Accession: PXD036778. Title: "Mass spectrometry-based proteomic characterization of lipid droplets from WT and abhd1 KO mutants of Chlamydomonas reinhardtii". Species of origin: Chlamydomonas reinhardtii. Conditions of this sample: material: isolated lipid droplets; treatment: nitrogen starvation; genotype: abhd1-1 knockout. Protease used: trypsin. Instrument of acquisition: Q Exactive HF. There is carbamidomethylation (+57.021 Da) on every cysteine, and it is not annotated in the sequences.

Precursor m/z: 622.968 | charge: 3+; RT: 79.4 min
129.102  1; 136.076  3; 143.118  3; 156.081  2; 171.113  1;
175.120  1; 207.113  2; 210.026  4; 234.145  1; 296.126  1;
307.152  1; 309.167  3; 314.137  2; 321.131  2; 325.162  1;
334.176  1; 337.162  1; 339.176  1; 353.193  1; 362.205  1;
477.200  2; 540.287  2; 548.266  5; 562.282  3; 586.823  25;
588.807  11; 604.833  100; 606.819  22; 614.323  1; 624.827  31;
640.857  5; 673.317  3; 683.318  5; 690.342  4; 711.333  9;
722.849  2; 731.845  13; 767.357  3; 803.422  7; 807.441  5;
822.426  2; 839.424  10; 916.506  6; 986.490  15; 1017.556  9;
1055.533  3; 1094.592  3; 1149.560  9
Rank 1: AVYAPSEYFKYGEGASK, probability 99%
PTMs: none
Formula: C87H123N19O27
Bonds covered: 11 of 16
Protein match: Uncharacterized protein (CHLRE_03g157700v5, A8J7H8)
Taxon: Chlamydomonas reinhardtii
Measured neutral mass: 1865.882 Da
Residues whose order the peaks leave open: A1-V2, S6-E7, G12-E13, G14-A15, S16-K17
What each peak is:
234.145	y2
362.205	y4
548.266	y6
711.333	y7
839.424	y8
986.490	y9
1149.560	y10
683.318	y12++
731.845	y13++
767.357	y14++
171.113	b2
334.176	b3
129.102	y1-H2O
722.849	y13-H2O++
143.118	a2
296.126	int. PSE-H2O
314.137	int. PSE
477.200	int. PSEY
136.076	Imm-Y